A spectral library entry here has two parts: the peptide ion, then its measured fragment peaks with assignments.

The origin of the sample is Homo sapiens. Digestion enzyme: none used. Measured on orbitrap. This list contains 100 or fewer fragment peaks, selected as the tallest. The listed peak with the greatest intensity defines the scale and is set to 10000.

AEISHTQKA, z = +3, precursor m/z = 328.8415
937.189 ... 2072
848.979 ... 3364
584.312 ... 2058 = y5+
523.037 ... 2008
447.257 ... 2021 = y4+
439.231 ... 2510 = b8-H2O++
392.720 ... 2942 = y7++
386.802 ... 1418
348.815 ... 1436
336.178 ... 2269 = y6++
327.171 ... 3672 = y6-H2O++
306.004 ... 1848
300.850 ... 2461
292.661 ... 2734 = y5++
283.999 ... 923
274.015 ... 1836
271.999 ... 1294
266.024 ... 1526
259.999 ... 2484
259.155 ... 1450
256.003 ... 1477
244.004 ... 1953
241.988 ... 1467
230.113 ... 1447
225.098 ... 2715
218.150 ... 2510 = y2+
215.139 ... 2827
213.993 ... 1498
212.014 ... 1183
201.087 ... 4858 = b2+
197.129 ... 1776
189.992 ... 1575
176.989 ... 3159
174.992 ... 4792
173.129 ... 1219
173.092 ... 8608 = a2+
159.346 ... 1404
155.082 ... 1647
148.919 ... 1184
130.791 ... 1527
130.779 ... 2140
130.765 ... 3179
130.754 ... 5083
130.745 ... 1913
130.732 ... 2998
130.717 ... 1359
129.102 ... 6494
121.755 ... 988
119.688 ... 1273
110.072 ... 4272 = imm H
105.193 ... 1586
102.055 ... 7192 = imm E
98.985 ... 10000
91.612 ... 1223
90.211 ... 952
88.945 ... 1003
87.867 ... 1105
86.097 ... 9819 = imm L/I
84.081 ... 2141 = imm K-NH3
83.701 ... 1416
83.689 ... 5454
83.671 ... 4460
83.050 ... 1147
82.727 ... 1180
80.718 ... 921
Conf.: very high

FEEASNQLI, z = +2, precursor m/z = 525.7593
1055.792 ... 155
833.488 ... 730
818.351 ... 195
806.328 ... 1237 = b7+
805.384 ... 529
792.463 ... 257
789.304 ... 585 = b7-NH3+
788.321 ... 280 = b7-H2O+
777.392 ... 398
771.296 ... 253
736.417 ... 505
713.365 ... 158
706.314 ... 655
695.302 ... 425
678.276 ... 1110 = b6+
670.427 ... 602
660.262 ... 229 = b6-H2O+
655.114 ... 387
645.395 ... 354
589.226 ... 172
583.392 ... 966
572.353 ... 316
564.233 ... 313 = b5+
546.220 ... 508 = b5-H2O+
544.345 ... 355
542.235 ... 169
533.235 ... 365
530.220 ... 271
513.195 ... 192
512.211 ... 230
507.040 ... 391
495.186 ... 152
489.206 ... 181
480.110 ... 233
477.199 ... 1078 = b4+
466.135 ... 181
459.040 ... 412
439.105 ... 190
434.102 ... 227
410.103 ... 163
406.161 ... 453 = b3+
401.179 ... 248 = internal-ASNQ
392.090 ... 254
384.152 ... 242
363.154 ... 724
362.083 ... 185
356.056 ... 197
354.076 ... 330
352.061 ... 230
348.153 ... 537
340.060 ... 264
337.164 ... 248
330.634 ... 766
317.145 ... 301
313.115 ... 340
309.131 ... 508
295.152 ... 319
295.116 ... 673
277.118 ... 1234 = b2+
259.093 ... 356
253.142 ... 350
252.045 ... 316
249.123 ... 1033 = a2+
245.186 ... 1134 = y2+
243.109 ... 290
239.126 ... 291
237.110 ... 278
231.098 ... 360
226.082 ... 327
219.136 ... 353
218.310 ... 311
217.082 ... 673
215.139 ... 380
203.103 ... 577
201.135 ... 1059
201.087 ... 710
197.129 ... 334
189.993 ... 294
189.087 ... 626
187.108 ... 876
184.072 ... 317
173.092 ... 372
169.086 ... 410
167.082 ... 1223
165.055 ... 312
139.076 ... 403
136.076 ... 2559
132.102 ... 2439 = y1+
130.777 ... 319
129.102 ... 1455
123.081 ... 1791
120.081 ... 3037 = imm F
118.087 ... 535
109.065 ... 297
97.065 ... 492
87.056 ... 342 = imm N
86.097 ... 10000 = imm L/I
84.081 ... 746
83.698 ... 340
74.061 ... 495
Conf.: very high

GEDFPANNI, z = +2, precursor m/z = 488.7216
976.545 ... 3970
941.378 ... 625
745.371 ... 1620
719.406 ... 942
702.384 ... 582
632.288 ... 957
626.456 ... 404
572.342 ... 492
546.223 ... 554 = b5+
528.277 ... 3296 = y5+
523.105 ... 765
515.280 ... 917
511.252 ... 1122 = y5-NH3+
484.260 ... 337
480.263 ... 798
470.186 ... 340
466.232 ... 433
457.312 ... 869
448.219 ... 421
441.216 ... 320
423.592 ... 413
423.198 ... 441
421.173 ... 789
418.997 ... 441
407.169 ... 671
404.145 ... 364
398.166 ... 2615
397.181 ... 897 = internal-PANN
396.696 ... 453
381.140 ... 461
380.157 ... 330
364.660 ... 325
360.188 ... 545 = y3+
357.199 ... 320
354.719 ... 293
302.098 ... 4905 = b3+
288.180 ... 364
285.134 ... 778
283.139 ... 1621 = internal-PAN
280.130 ... 275
271.114 ... 331
267.121 ... 283
265.107 ... 282
262.779 ... 295
261.090 ... 616
257.137 ... 297
255.122 ... 308
251.212 ... 564
246.144 ... 825 = y2+
246.121 ... 333
245.076 ... 328
241.118 ... 392
240.134 ... 1075
237.112 ... 325
235.108 ... 931
230.024 ... 548
229.119 ... 659 = y2-NH3+
229.093 ... 706
219.135 ... 878
218.758 ... 886
217.123 ... 955
215.138 ... 622
211.096 ... 436
203.103 ... 1226
201.123 ... 1223
201.087 ... 826
195.101 ... 420
187.071 ... 3760 = b2+
183.150 ... 776
183.102 ... 570
173.092 ... 868
169.097 ... 709
169.086 ... 1229
159.076 ... 3396 = a2+
153.091 ... 571
141.066 ... 1725
139.124 ... 2411
139.075 ... 815
136.076 ... 1274
133.086 ... 919
132.102 ... 2744 = y1+
130.788 ... 829
130.776 ... 941
129.102 ... 5928
125.060 ... 708
123.081 ... 1588
120.081 ... 2383 = imm F
113.060 ... 666
100.112 ... 1805
99.044 ... 653
97.065 ... 984
89.060 ... 624
87.056 ... 956 = imm N
86.097 ... 10000 = imm L/I
84.081 ... 5542
84.045 ... 782 = imm E-H2O
83.702 ... 1058
83.696 ... 651
72.081 ... 4016
Conf.: very high

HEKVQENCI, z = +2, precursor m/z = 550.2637
1099.516 ... 10000 = p+
1098.635 ... 963
1082.494 ... 3262
1036.490 ... 1229
1002.532 ... 1627
969.407 ... 355
968.425 ... 2664 = b8+
951.400 ... 2966 = b8-NH3+
940.429 ... 1166 = a8+
934.377 ... 1224
923.403 ... 1798
865.417 ... 1760 = b7+
848.390 ... 1937 = b7-NH3+
822.357 ... 594
816.392 ... 311 = y7-NH3+
751.374 ... 3755 = b6+
743.424 ... 339
622.330 ... 1365 = b5+
607.367 ... 364
603.251 ... 392
533.238 ... 373
533.065 ... 302
532.242 ... 756
532.142 ... 299
509.055 ... 508
495.252 ... 565
494.273 ... 432 = b4+
493.722 ... 592
485.215 ... 332
477.182 ... 404
476.261 ... 929 = b4-H2O+
475.712 ... 316 = b8-H2O++
470.308 ... 318
459.040 ... 846
458.129 ... 410
455.009 ... 637
410.702 ... 298
402.188 ... 729
351.166 ... 358
348.070 ... 483
344.675 ... 291
336.029 ... 277
329.211 ... 424
315.107 ... 302
309.130 ... 797
298.049 ... 315
295.115 ... 743
293.113 ... 282
293.097 ... 283
280.040 ... 294
267.108 ... 2319 = b2+
265.118 ... 490
258.145 ... 435
258.108 ... 586
249.099 ... 590 = b2-H2O+
243.134 ... 679
241.082 ... 401
240.134 ... 506
239.114 ... 620 = a2+
235.111 ... 1377 = y2+
232.002 ... 349
231.124 ... 457
229.015 ... 481
219.135 ... 3877
218.059 ... 1069
215.139 ... 876
215.021 ... 372
203.103 ... 1520
201.087 ... 445
199.096 ... 313
189.992 ... 768
189.106 ... 379
182.081 ... 423
177.112 ... 465
172.990 ... 1215
169.086 ... 400
167.082 ... 1304
155.070 ... 398
153.055 ... 577
136.076 ... 1841
136.062 ... 2654
133.086 ... 813
132.102 ... 1438 = y1+
130.773 ... 526
130.762 ... 697
130.746 ... 1070
130.722 ... 573
129.102 ... 4827
129.066 ... 617
123.081 ... 2969
120.081 ... 583
115.076 ... 642
109.065 ... 725
101.071 ... 1481 = imm Q
97.065 ... 889
89.060 ... 536
86.097 ... 4126 = imm L/I
84.081 ... 3315 = imm K-NH3
83.685 ... 1033
83.666 ... 641
Conf.: very high

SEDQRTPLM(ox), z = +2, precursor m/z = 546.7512
1074.556 ... 1053
1055.556 ... 448
1028.501 ... 1724
979.470 ... 755
955.496 ... 889
927.453 ... 5146 = b8+
916.430 ... 430
910.438 ... 421
906.026 ... 313
899.460 ... 3015 = a8+
876.425 ... 9336 = y7+
859.409 ... 826
858.417 ... 345 = y7-H2O+
840.416 ... 443
839.976 ... 342
826.454 ... 2120
822.413 ... 375
812.429 ... 3250 = y7-CH4SO+
761.399 ... 3572 = y6+
748.054 ... 287
745.365 ... 349
744.374 ... 473 = y6-NH3+
743.385 ... 445 = y6-H2O+
717.318 ... 3049 = b6+
711.379 ... 961
699.306 ... 612 = b6-H2O+
697.399 ... 988 = y6-CH4SO+
689.323 ... 1047 = a6+
673.291 ... 569
633.342 ... 2261 = y5+
616.271 ... 2095 = b5+
596.353 ... 776
574.368 ... 543
569.342 ... 557 = y5-CH4SO+
568.354 ... 307
530.236 ... 317
529.127 ... 430
523.096 ... 286
506.287 ... 318
501.243 ... 435 = internal-DQRT
489.060 ... 522
482.968 ... 781
481.235 ... 341
477.239 ... 731 = y4+
466.937 ... 340
462.237 ... 310
459.040 ... 908
450.236 ... 460
406.716 ... 493
398.684 ... 390 = b7-H2O++
388.118 ... 419
386.213 ... 336 = internal-QRT
376.925 ... 438
376.190 ... 2373 = y3+
373.081 ... 300
346.036 ... 305
345.686 ... 310
344.056 ... 419
332.109 ... 925 = b3+
314.100 ... 347 = b3-H2O+
303.037 ... 360
297.046 ... 1044
289.061 ... 604
279.137 ... 1049 = y2+
274.013 ... 424
272.034 ... 428
267.109 ... 562
260.034 ... 482
231.097 ... 419
228.008 ... 770
217.082 ... 5020 = b2+
216.098 ... 406
215.139 ... 453 = y2-CH4SO+
211.144 ... 851 = internal-PL
199.072 ... 413 = b2-H2O+
189.992 ... 381
189.087 ... 6899 = a2+
183.150 ... 693 = internal-PL-CO
173.093 ... 388
172.990 ... 436
171.077 ... 1689
166.054 ... 10000 = y1+
159.077 ... 491
154.050 ... 1410
144.066 ... 420
130.781 ... 522
130.770 ... 904
129.103 ... 2349
126.055 ... 971
123.081 ... 1064
118.123 ... 468
110.072 ... 1837
102.056 ... 669 = imm E
100.113 ... 454
86.097 ... 1053 = imm L/I
84.081 ... 1127
84.045 ... 663 = imm E-H2O
83.711 ... 461
83.697 ... 887
83.679 ... 467
Conf.: very high